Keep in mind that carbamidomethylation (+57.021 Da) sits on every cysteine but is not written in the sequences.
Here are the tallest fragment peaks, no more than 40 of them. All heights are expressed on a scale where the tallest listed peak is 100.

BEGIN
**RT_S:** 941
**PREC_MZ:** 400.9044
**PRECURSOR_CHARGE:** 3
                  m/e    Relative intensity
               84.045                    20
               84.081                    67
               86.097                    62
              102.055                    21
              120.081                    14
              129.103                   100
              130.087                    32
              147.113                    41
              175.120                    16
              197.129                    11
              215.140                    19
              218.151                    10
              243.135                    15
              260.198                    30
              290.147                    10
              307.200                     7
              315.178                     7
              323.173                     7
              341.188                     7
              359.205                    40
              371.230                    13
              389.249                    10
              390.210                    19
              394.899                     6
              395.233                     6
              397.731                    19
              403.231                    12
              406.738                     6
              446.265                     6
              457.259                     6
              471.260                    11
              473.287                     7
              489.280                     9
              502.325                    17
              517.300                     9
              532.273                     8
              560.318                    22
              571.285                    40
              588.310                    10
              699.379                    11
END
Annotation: 147.113 y1, 260.198 y2, 502.325 y4, 359.205 b3, 571.285 b5, 699.379 b6, 406.738 b7^2+, 471.260 b8^2+, 129.103 y1-H2O, 130.087 y1-NH3, 371.230 y3-H2O, 307.200 y5-NH3^2+, 397.731 b7-H2O^2+, 394.899 precursor-H2O^3+, 395.233 precursor-NH3^3+, 215.140 internal IE-CO, 243.135 internal IE, 84.045 imm. E-H2O, 84.081 imm. K-NH3, 86.097 imm. L/I, 102.055 imm. E
Proposed sequence: RTTPDKIEIK
Assignment confidence: firm
Chemical formula: C52H93N15O17
Share of listed intensity explained: 75%
Bonds covered: 6 of 9
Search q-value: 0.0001
Residues the ladder does not order: R1-T3, P4-D5

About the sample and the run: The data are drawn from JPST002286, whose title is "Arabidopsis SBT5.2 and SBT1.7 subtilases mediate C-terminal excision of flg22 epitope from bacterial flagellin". Conditions of this sample: organism: Arabidopsis thaliana; strain: Columbia; material: submerged culture medium; genotype: wild type; medium: B5 liquid medium with 1% sucrose; extract: Lys-C/trypsin digest. Digested with trypsin. Instrument: Q Exactive, HCD.